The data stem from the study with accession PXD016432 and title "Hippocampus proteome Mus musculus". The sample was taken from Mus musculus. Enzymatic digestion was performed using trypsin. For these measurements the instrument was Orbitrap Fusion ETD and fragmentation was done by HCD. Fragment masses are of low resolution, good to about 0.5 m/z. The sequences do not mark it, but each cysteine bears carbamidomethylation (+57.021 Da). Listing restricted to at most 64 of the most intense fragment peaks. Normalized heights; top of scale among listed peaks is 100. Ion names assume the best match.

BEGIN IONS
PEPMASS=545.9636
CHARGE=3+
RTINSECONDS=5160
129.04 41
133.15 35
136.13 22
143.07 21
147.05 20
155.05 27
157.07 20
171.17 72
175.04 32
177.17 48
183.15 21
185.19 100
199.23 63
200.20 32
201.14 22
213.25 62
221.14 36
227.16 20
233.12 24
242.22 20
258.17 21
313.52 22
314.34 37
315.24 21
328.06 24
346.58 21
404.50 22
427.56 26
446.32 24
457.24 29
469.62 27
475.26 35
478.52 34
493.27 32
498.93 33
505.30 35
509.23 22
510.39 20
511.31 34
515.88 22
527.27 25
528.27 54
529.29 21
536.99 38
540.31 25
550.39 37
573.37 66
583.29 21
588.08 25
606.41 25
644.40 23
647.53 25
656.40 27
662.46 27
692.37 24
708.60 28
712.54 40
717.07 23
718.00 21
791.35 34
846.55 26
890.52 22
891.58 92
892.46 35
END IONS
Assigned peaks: 175.04 -> y1; 891.58 -> y7; 446.32 -> y7^2; 258.17 -> b2; 573.37 -> b5; 644.40 -> b6; 550.39 -> b10^2; 157.07 -> y1-18; 540.31 -> precursor-18^3; 136.13 -> imm(Y); 892.46 -> y7 iso1
Candidate sequences:
  QEDISATIIQKAYR: 0.45
Precursor neutral mass: 1634.869 Da